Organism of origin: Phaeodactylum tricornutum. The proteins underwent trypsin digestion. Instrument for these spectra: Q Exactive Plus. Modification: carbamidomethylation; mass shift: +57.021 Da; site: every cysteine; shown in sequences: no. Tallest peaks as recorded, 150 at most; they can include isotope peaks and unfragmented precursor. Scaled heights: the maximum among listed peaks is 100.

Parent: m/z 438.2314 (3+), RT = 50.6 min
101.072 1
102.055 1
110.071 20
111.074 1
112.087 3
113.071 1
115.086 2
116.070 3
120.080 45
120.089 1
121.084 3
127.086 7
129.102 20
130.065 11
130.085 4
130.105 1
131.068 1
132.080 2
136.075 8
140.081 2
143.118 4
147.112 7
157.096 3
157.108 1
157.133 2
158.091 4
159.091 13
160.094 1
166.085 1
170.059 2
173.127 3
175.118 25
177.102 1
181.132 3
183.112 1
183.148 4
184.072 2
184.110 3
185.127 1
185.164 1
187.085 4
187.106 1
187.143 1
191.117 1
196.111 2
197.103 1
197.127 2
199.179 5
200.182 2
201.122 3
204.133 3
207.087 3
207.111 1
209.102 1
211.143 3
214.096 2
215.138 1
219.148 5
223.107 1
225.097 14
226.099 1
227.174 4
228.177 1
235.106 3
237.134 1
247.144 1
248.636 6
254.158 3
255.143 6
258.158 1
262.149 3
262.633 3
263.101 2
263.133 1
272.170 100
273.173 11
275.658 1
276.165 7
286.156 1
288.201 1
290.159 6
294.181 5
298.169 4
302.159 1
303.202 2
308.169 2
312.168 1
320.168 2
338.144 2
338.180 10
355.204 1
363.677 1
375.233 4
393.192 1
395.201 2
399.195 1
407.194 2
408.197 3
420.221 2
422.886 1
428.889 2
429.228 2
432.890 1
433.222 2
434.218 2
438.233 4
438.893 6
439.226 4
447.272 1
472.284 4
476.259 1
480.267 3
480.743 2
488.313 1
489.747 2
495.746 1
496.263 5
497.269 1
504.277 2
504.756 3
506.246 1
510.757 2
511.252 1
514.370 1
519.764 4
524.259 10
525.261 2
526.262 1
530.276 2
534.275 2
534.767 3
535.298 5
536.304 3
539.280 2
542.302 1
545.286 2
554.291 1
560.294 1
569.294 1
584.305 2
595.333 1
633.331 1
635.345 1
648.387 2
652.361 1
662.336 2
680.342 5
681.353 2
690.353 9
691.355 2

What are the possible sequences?
HSIWVGVFDPR
ID confidence: 99%

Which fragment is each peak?
110.071 [Imm-H], 111.074 [Imm-H 13C], 112.087 [Imm-R-NH3], 120.080 [Imm-F], 121.084 [Imm-F 13C], 129.102 [int VG-CO], 130.105 [int VG-CO 13C], 157.096 [int VG], 157.108 [y1-H2O], 158.091 [y1-NH3], 159.091 [Imm-W], 160.094 [Imm-W 13C], 173.127 [int SI-CO], 175.118 [y1], 183.112 [int SI-H2O], 197.103 [a2], 201.122 [int SI], 207.087 [b2-H2O], 219.148 [int VF-CO], 225.097 [b2], 226.099 [b2 13C], 235.106 [int FD-CO], 247.144 [int VF], 254.158 [y2-H2O], 255.143 [y2-NH3], 258.158 [int WV-CO], 262.633 [b4(2+)], 263.101 [int FD], 263.133 [b4(2+) 13C], 272.170 [y2], 273.173 [y2 13C], 286.156 [int WV], 312.168 [b5(2+)], 320.168 [b3-H2O], 338.180 [b3], 496.263 [a4], 497.269 [a4 13C], 506.246 [b4-H2O], 524.259 [b4], 525.261 [b4 13C], 526.262 [b4 13C2], 633.331 [y5], 662.336 [b6-H2O], 680.342 [b6], 690.353 [y6], 691.355 [y6 13C]

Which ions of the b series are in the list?
b2, b3, b4, b5 and b6.

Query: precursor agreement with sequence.
Error 0.0 ppm vs. calculated m/z 438.2314.

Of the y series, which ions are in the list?
y1, y2, y5 and y6.

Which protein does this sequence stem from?
Methyltransferase type 11 domain-containing protein (PTTT1_LOCUS43532, A0A8J9TKD3), residues 338 to 348.